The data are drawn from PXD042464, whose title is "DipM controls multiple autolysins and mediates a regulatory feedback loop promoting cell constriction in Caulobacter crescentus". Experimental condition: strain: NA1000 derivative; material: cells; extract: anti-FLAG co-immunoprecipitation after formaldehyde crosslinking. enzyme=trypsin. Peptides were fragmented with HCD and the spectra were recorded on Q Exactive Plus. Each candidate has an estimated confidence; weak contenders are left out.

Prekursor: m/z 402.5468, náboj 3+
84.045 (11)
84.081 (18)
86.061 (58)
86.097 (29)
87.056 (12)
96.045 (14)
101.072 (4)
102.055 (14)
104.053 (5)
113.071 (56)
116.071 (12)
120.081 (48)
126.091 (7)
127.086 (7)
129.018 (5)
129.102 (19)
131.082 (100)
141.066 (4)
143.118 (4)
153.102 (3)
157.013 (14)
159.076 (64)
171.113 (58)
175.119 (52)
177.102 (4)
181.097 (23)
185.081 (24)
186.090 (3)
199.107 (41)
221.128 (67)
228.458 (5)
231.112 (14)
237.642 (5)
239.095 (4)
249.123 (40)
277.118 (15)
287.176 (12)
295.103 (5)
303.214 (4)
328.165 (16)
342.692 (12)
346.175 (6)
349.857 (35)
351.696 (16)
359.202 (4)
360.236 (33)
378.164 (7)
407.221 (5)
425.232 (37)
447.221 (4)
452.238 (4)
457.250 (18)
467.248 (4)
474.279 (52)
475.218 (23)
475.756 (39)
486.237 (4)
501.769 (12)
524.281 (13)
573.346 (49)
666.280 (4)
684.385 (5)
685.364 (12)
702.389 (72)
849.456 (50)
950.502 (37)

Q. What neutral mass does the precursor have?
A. Evaluating 3 × (m/z − 1.00728) gives 1204.619 Da.

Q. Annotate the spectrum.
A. Imm-E-H2O = 84.05, Imm-K-NH3 = 84.08, Imm-N = 87.06, Imm-E = 102.06, Imm-F = 120.08, a2 = 131.08, b2-H2O = 141.07, b2 = 159.08, int TP-CO = 171.11, y1 = 175.12, int TP-H2O = 181.10, int TP = 199.11, int TF-CO = 221.13, int TF-H2O = 231.11, y4++ = 237.64, int TF = 249.12, int FE = 277.12, y5++ = 287.18, y2 = 303.21, int PTF-H2O = 328.17, y6-H2O++ = 342.69, int PTF = 346.18, y9+++ = 349.86, y6++ = 351.70, y3 = 360.24, int TFE = 378.16, y7++ = 425.23, int TPTF = 447.22, y4-NH3 = 457.25, y8-NH3++ = 467.25, y4 = 474.28, int PTFE = 475.22, y8++ = 475.76, b5-H2O = 486.24, y9++ = 524.28, y5 = 573.35, y6-H2O = 684.39, y6-NH3 = 685.36, y6 = 702.39, y7 = 849.46, y8 = 950.50

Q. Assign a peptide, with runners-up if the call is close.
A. GTPTFEVNGKR, high, 99%